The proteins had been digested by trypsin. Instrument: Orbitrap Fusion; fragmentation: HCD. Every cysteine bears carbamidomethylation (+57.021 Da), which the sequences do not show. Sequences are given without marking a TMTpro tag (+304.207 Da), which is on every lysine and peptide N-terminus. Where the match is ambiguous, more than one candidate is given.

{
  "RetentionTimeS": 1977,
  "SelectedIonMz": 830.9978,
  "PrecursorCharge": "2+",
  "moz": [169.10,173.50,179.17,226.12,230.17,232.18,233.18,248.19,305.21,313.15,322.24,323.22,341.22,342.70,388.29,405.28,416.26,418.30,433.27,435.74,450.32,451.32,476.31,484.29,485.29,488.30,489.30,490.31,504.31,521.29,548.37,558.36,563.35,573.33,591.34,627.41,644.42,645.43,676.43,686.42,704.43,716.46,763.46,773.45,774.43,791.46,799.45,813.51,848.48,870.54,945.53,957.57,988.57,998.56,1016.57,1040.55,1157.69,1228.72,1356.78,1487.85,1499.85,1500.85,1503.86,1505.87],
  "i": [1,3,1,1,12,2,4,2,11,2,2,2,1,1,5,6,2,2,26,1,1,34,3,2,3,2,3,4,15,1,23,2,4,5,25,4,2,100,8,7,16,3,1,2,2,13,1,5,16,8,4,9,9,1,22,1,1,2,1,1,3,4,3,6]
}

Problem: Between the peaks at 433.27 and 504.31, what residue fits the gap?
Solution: Measured gap 71.04 versus residue mass 71.04: a match to alanine (A).

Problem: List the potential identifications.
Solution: QASISGPAPPK
Estimated confidence: 99%

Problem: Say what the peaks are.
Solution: 451.32 y1, 548.37 y2, 645.43 y3, 716.46 y4, 813.51 y5, 870.54 y6, 957.57 y7, 1157.69 y9, 1228.72 y10, 433.27 b1, 504.31 b2, 591.34 b3, 704.43 b4, 791.46 b5, 848.48 b6, 945.53 b7, 1016.57 b8, 627.41 y3-H2O, 573.33 b3-H2O, 686.42 b4-H2O, 773.45 b5-H2O, 774.43 b5-NH3, 998.56 b8-H2O, 405.28 a1, 476.31 a2, 563.35 a3, 676.43 a4, 763.46 a5, 988.57 a8, 169.10 PA internal, 226.12 GPA internal, 313.15 SGPA internal, 305.21 whole tag

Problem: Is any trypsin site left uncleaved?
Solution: None.

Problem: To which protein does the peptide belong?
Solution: Synapsin-1 (Syn1, P09951), residues 564 to 574 (not unique: other genes encoding it, 1).

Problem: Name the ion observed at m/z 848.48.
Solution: The peak at m/z 848.48 comes from b6, that is, the first 6 residues (QASISG), charge 1+.

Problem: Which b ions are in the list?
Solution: b1, b2, b3, b4, b5, b6, b7 and b8.